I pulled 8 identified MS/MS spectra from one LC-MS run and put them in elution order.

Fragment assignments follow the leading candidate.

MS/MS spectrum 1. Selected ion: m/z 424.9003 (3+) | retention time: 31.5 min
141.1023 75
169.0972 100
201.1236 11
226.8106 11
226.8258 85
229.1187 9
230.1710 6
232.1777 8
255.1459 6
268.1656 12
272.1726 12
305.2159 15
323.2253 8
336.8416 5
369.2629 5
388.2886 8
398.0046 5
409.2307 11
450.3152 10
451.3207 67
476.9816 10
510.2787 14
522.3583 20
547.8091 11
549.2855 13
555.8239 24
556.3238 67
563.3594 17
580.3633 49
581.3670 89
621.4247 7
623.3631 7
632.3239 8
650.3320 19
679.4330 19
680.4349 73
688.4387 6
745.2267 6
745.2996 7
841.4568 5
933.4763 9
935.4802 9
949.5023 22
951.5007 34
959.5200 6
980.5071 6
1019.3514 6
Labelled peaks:
- 272.1726: y2 +PR
- 409.2307: y3 +H
- 510.2787: y4 +T
- 623.3631: y5 +L
- 549.2855: b2 +(+304.21)-DE
- 650.3320: b3 +T
- 255.1459: y2-17
- 632.3239: b3-18
- 305.2159: intact tag
Suggested sequence: (+304.21)-DETLTHPR (prob. 0.90)

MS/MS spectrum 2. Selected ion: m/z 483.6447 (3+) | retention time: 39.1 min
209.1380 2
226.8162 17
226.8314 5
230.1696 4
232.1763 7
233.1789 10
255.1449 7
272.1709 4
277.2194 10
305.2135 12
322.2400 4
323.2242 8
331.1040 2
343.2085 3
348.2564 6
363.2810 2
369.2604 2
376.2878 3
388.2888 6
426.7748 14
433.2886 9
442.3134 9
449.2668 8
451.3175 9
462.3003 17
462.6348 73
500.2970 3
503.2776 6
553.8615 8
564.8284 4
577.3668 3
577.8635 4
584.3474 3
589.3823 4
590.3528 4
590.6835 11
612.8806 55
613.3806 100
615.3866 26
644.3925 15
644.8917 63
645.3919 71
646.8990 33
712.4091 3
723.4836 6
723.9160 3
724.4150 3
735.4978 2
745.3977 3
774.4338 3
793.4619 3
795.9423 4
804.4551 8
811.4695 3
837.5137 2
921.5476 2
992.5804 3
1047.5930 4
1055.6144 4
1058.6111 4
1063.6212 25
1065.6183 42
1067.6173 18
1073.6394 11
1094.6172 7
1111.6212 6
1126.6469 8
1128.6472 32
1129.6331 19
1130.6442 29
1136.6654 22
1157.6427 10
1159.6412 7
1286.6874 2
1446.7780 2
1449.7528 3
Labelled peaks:
- 272.1709: y2 +PR
- 343.2085: y3 +A
- 584.3474: y5 +LQ
- 712.4091: y6 +Q
- 369.2604: b1(2+) +(+304.21)-K(+304.21)
- 433.2886: b2(2+) +Q
- 553.8615: b4(2+) +LQ
- 589.3823: b5(2+) +A
- 255.1449: y2-17
- 305.2135: intact tag
Suggested sequence: (+304.21)-K(+304.21)QLQAPR (prob. 0.90)

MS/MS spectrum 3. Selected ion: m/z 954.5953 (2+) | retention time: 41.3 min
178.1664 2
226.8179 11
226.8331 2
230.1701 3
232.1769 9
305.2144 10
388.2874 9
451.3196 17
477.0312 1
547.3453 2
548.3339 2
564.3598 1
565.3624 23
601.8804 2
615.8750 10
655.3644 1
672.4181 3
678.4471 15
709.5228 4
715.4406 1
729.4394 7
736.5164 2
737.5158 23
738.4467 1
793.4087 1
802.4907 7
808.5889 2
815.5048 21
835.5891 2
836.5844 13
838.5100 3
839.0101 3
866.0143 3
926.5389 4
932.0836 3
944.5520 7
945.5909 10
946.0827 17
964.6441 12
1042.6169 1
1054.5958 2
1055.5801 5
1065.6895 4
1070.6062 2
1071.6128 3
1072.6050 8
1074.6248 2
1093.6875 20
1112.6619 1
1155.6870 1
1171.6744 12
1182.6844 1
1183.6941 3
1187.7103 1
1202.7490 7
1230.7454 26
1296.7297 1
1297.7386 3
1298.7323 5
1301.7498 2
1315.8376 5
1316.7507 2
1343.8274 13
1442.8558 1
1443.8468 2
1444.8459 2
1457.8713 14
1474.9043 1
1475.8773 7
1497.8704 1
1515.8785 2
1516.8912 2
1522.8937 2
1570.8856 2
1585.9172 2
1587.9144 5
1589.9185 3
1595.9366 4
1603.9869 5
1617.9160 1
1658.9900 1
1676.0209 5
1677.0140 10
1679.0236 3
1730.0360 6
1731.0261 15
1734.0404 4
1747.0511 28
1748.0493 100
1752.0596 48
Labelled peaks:
- 451.3196: y1 +K(+304.21)
- 565.3624: y2 +N
- 678.4471: y3 +L
- 815.5048: y4 +H
- 944.5520: y5 +E
- 1072.6050: y6 +Q
- 1171.6744: y7 +V
- 737.5158: b1 +(+304.21)-K(+304.21)
- 836.5844: b2 +V
- 964.6441: b3 +Q
- 1093.6875: b4 +E
- 547.3453: b4(2+)
- 1230.7454: b5 +H
- 615.8750: b5(2+)
- 1343.8274: b6 +L
- 672.4181: b6(2+)
- 1457.8713: b7 +N
- 729.4394: b7(2+)
- 548.3339: y2-17
- 926.5389: y5-18
- 1054.5958: y6-18
- 1055.5801: y6-17
- 709.5228: a1
- 808.5889: a2
- 1065.6895: a4
- 1202.7490: a5
- 1315.8376: a6
- 945.5909: prec-18(2+)
- 946.0827: prec-17(2+)
- 305.2144: intact tag
Suggested sequence: (+304.21)-K(+304.21)VQEHLNK(+304.21) (prob. 0.99)

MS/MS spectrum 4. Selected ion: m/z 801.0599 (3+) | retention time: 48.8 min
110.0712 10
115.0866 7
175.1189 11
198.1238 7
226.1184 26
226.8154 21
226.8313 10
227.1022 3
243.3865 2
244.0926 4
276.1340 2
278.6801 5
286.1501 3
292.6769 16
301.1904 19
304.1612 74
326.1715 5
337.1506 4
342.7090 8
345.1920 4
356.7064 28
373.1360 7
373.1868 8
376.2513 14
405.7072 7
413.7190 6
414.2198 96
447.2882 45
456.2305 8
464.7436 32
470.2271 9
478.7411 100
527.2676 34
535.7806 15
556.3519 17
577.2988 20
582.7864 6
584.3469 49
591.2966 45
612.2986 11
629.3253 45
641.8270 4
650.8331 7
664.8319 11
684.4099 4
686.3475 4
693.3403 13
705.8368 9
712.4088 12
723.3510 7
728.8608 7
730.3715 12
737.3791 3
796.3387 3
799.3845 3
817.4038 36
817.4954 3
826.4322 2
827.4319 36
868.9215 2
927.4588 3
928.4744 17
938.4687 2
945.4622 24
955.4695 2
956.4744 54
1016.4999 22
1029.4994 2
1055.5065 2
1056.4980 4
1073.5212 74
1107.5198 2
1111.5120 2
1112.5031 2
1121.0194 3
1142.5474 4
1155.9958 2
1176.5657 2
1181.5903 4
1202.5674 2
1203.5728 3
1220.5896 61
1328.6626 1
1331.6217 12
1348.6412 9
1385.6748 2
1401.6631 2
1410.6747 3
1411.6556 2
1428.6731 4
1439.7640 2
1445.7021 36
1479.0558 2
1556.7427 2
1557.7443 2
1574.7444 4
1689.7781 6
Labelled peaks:
- 175.1189: y1 +R
- 304.1612: y2 +E
- 629.3253: y5 +PLD
- 730.3715: y6 +T
- 817.4038: y7 +S
- 945.4622: y8 +Q
- 1016.4999: y9 +A
- 1073.5212: y10 +G
- 1220.5896: y11 +F
- 1348.6412: y12 +Q
- 1445.7021: y13 +P
- 723.3510: y13(2+)
- 1574.7444: y14 +E
- 1689.7781: y15 +D
- 376.2513: b1 +(+304.21)-A
- 447.2882: b2 +A
- 584.3469: b3 +H
- 292.6769: b3(2+)
- 712.4088: b4 +Q
- 356.7064: b4(2+)
- 827.4319: b5 +D
- 414.2198: b5(2+)
- 956.4744: b6 +E
- 478.7411: b6(2+)
- 527.2676: b7(2+) +P
- 1181.5903: b8 +Q
- 591.2966: b8(2+)
- 1328.6626: b9 +F
- 664.8319: b9(2+)
- 1385.6748: b10 +G
- 693.3403: b10(2+)
- 728.8608: b11(2+) +A
- 286.1501: y2-18
- 612.2986: y5-17
- 927.4588: y8-18
- 1055.5065: y10-18
- 1056.4980: y10-17
- 1203.5728: y11-17
- 1331.6217: y12-17
- 1428.6731: y13-17
- 1556.7427: y14-18
- 405.7072: b5-17(2+)
- 938.4687: b6-18
- 470.2271: b6-17(2+)
- 582.7864: b8-17(2+)
- 556.3519: a3
- 684.4099: a4
- 928.4744: a6
- 198.1238: internal PQ-28
- 226.1184: internal PQ
- 227.1022: internal EP
- 244.0926: internal QD
- 276.1340: internal QF
- 326.1715: internal PLD
- 373.1360: internal QDE
- 373.1868: internal PQF
- 110.0712: Imm-H
- 1557.7443: y14-18+i
Suggested sequence: (+304.21)-AAHQDEPQFGAQSTPLDER (prob. 0.99)

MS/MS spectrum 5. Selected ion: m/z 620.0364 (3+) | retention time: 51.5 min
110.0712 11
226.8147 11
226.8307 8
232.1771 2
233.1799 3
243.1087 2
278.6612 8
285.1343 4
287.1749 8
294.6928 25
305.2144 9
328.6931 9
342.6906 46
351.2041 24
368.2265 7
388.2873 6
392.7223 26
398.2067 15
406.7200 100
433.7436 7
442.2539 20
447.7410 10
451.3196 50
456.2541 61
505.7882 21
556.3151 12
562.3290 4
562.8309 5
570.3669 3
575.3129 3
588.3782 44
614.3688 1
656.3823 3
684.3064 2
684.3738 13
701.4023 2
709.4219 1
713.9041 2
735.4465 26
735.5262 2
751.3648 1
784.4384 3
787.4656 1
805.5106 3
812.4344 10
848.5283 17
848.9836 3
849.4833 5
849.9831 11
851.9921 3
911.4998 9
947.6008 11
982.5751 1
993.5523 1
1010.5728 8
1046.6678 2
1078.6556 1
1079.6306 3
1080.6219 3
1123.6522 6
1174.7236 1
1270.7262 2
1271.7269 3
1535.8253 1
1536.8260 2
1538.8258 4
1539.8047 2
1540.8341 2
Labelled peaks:
- 451.3196: y1 +K(+304.21)
- 588.3782: y2 +H
- 294.6928: y2(2+)
- 735.4465: y3 +F
- 368.2265: y3(2+)
- 848.5283: y4 +L
- 947.6008: y5 +V
- 1046.6678: y6 +V
- 1174.7236: y7 +Q
- 556.3151: b2 +(+304.21)-HN
- 278.6612: b2(2+)
- 684.3738: b3 +Q
- 342.6906: b3(2+)
- 812.4344: b4 +Q
- 406.7200: b4(2+)
- 911.4998: b5 +V
- 456.2541: b5(2+)
- 1010.5728: b6 +V
- 505.7882: b6(2+)
- 1123.6522: b7 +L
- 562.3290: b7(2+)
- 1270.7262: b8 +F
- 570.3669: y2-18
- 398.2067: b4-17(2+)
- 447.7410: b5-17(2+)
- 656.3823: a3
- 784.4384: a4
- 982.5751: a6
- 243.1087: internal NQ
- 285.1343: internal FH
- 110.0712: Imm-H
- 305.2144: intact tag
- 1271.7269: b8+i
Suggested sequence: (+304.21)-HNQQVVLFHK(+304.21) (prob. 0.99)

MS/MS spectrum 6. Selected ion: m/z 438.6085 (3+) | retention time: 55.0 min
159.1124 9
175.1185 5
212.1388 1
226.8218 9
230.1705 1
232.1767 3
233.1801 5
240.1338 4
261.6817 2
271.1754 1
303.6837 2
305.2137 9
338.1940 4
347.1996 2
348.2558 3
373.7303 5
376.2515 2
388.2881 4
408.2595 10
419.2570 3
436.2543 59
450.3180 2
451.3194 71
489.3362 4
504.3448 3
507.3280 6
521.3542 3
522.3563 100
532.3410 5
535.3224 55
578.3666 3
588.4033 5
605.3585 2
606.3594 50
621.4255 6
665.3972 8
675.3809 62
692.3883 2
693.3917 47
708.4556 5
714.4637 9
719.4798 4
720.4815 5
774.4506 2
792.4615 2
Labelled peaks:
- 451.3194: y1 +K(+304.21)
- 522.3563: y2 +A
- 261.6817: y2(2+)
- 621.4255: y3 +V
- 708.4556: y4 +S
- 436.2543: b1 +(+304.21)-M
- 535.3224: b2 +V
- 606.3594: b3 +A
- 693.3917: b4 +S
- 792.4615: b5 +V
- 504.3448: y2-18
- 675.3809: b4-18
- 774.4506: b5-18
- 408.2595: a1
- 507.3280: a2
- 578.3666: a3
- 665.3972: a4
- 305.2137: intact tag
Suggested sequence: (+304.21)-MVASVAK(+304.21) (prob. 0.99)

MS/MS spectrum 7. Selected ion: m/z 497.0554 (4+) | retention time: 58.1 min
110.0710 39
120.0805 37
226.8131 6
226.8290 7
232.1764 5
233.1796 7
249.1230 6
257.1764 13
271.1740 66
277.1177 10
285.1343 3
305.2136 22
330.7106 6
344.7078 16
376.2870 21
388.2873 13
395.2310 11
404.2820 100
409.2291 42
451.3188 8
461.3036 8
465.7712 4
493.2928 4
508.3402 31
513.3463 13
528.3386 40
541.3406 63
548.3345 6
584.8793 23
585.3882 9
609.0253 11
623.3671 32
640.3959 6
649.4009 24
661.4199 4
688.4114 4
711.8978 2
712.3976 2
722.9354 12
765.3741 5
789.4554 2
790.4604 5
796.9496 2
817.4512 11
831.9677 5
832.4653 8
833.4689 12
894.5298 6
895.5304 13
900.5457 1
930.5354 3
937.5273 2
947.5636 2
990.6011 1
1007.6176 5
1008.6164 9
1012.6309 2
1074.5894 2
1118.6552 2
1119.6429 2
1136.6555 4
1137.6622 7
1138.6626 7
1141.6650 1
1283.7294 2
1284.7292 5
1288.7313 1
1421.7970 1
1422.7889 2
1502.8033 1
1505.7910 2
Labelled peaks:
- 451.3188: y1 +K(+304.21)
- 508.3402: y2 +G
- 623.3671: y3 +D
- 528.3386: y4(2+) +K(+304.21)
- 584.8793: y5(2+) +I
- 649.4009: y6(2+) +E
- 722.9354: y7(2+) +F
- 404.2820: b1 +(+304.21)-V
- 541.3406: b2 +H
- 271.1740: b2(2+)
- 688.4114: b3 +F
- 344.7078: b3(2+)
- 817.4512: b4 +E
- 409.2291: b4(2+)
- 930.5354: b5 +I
- 465.7712: b5(2+)
- 493.2928: b7(3+) +K(+304.21)D
- 640.3959: y6-18(2+)
- 376.2870: a1
- 513.3463: a2
- 789.4554: a4
- 249.1230: internal FE-28
- 277.1177: internal FE
- 285.1343: internal HF
- 548.3345: internal K(+304.21)D
- 661.4199: internal IK(+304.21)D
- 790.4604: internal EIK(+304.21)D
- 110.0710: Imm-H
- 120.0805: Imm-F
- 305.2136: intact tag
Suggested sequence: (+304.21)-VHFEIK(+304.21)DGK(+304.21) (prob. 0.99)

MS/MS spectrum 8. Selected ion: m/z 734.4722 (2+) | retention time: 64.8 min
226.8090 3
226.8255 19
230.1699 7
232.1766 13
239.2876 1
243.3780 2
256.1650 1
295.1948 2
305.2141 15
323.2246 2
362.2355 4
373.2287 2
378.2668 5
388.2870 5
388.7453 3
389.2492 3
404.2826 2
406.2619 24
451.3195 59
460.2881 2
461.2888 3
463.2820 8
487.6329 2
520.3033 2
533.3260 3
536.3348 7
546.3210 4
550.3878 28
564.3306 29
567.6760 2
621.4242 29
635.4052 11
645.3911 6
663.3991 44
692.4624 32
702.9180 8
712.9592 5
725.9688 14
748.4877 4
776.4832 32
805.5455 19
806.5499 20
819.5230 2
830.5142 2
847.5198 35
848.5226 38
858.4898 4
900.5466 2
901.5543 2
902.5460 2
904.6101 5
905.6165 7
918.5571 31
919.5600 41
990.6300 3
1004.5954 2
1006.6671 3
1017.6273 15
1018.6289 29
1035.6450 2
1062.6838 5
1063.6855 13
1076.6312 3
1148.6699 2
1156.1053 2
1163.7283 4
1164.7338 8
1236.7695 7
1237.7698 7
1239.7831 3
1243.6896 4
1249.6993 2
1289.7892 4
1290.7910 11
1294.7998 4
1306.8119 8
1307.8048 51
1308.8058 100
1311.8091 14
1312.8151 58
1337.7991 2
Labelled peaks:
- 451.3195: y1 +K(+304.21)
- 550.3878: y2 +V
- 621.4242: y3 +A
- 692.4624: y4 +A
- 805.5455: y5 +L
- 904.6101: y6 +V
- 1062.6838: y8 +GT
- 406.2619: b1 +(+304.21)-T
- 463.2820: b2 +G
- 564.3306: b3 +T
- 663.3991: b4 +V
- 776.4832: b5 +L
- 847.5198: b6 +A
- 918.5571: b7 +A
- 1017.6273: b8 +V
- 546.3210: b3-18
- 645.3911: b4-18
- 900.5466: b7-18
- 378.2668: a1
- 536.3348: a3
- 635.4052: a4
- 748.4877: a5
- 819.5230: a6
- 256.1650: internal LAA
- 305.2141: intact tag
- 806.5499: y5+i
- 848.5226: b6+i
- 901.5543: b7-18+i
Suggested sequence: (+304.21)-TGTVLAAVK(+304.21) (prob. 0.99)

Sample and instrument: Enzymatic digestion was performed using trypsin. Mass spectrometer used: Orbitrap Fusion Lumos.